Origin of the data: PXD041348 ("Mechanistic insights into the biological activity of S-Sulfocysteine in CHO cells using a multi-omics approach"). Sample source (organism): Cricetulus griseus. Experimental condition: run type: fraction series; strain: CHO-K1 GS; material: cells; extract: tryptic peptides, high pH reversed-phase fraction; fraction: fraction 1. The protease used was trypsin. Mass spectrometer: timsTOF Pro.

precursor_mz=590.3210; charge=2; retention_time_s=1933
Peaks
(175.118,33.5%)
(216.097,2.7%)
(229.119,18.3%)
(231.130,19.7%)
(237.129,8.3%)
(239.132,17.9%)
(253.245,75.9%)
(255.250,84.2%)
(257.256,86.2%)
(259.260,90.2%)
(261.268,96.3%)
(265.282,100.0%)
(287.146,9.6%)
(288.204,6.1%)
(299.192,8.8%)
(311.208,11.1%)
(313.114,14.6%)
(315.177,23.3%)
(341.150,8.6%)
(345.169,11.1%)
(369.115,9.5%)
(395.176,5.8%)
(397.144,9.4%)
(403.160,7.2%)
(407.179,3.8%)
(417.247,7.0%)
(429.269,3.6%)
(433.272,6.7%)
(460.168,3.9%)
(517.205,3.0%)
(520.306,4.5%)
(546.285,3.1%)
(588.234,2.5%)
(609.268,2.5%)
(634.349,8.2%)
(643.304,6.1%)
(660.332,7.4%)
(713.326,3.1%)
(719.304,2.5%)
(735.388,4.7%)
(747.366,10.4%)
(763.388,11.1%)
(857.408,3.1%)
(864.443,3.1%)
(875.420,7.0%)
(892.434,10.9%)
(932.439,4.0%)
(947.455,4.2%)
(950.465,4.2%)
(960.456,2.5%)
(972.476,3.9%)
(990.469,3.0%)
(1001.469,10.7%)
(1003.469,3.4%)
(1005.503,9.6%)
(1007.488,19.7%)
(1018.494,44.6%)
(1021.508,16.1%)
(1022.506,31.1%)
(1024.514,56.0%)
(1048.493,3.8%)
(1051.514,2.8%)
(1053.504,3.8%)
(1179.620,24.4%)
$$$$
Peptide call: [TMTpro]-QSNEELR (90%)
Modified residues: a TMTpro tag on the N-terminus
Calculated monoisotopic mass: 1178.6216 Da
Bond coverage: 6 of 6
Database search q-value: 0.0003
Residues whose order the peaks leave open: none
Ion assignments: 175.118 is y(1)+, 288.204 is y(2)+, 417.247 is y(3)+, 433.272 is b(1)+, 520.306 is b(2)+, 546.285 is y(4)+, 634.349 is b(3)+, 643.304 is y(5)-NH3+, 660.332 is y(5)+, 747.366 is y(6)+, 763.388 is b(4)+, 864.443 is a(5)+, 875.420 is b(5)-NH3+, 892.434 is b(5)+, 1005.503 is b(6)+